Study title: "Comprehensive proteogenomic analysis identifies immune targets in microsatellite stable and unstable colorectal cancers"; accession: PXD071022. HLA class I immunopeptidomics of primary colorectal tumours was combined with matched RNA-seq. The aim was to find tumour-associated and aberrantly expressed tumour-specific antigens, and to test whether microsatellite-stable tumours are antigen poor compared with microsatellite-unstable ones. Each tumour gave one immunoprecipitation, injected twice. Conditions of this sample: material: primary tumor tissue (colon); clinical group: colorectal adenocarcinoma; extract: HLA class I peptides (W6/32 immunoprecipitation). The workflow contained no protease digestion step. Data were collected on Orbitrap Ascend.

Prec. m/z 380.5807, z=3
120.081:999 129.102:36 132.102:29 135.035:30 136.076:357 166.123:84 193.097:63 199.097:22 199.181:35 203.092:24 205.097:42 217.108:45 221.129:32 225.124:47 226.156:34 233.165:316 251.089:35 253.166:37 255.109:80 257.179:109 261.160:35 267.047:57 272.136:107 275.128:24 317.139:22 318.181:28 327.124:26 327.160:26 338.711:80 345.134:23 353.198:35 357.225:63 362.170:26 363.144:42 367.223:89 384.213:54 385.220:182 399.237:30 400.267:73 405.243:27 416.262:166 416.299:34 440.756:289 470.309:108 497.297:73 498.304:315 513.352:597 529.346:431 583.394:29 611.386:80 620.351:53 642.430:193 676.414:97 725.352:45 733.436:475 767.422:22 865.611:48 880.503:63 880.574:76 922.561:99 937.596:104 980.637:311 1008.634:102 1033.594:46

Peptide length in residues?
Residue count: 10.

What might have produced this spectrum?
DRLLLIRGAL
Assignment confidence: 0.99
Could also be: none in contention

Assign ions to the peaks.
132.102 -> y1; 255.109 -> b2-NH3; 272.136 -> b2; 357.225 -> a3; 385.220 -> b3; 399.237 -> y4-NH3; 416.262 -> y4; 470.309 -> a4; 498.304 -> b4; 529.346 -> y5; 583.394 -> a5; 611.386 -> b5; 642.430 -> y6; 880.574 -> b7; 937.596 -> b8; 980.637 -> a9; 1008.634 -> b9
Apparently also in the isolation window: FLFGYPKRL (3+), giving 261.160 -> b2; 416.299 -> y3; 513.352 -> y4; 676.414 -> y5; 733.436 -> y6; 880.503 -> y7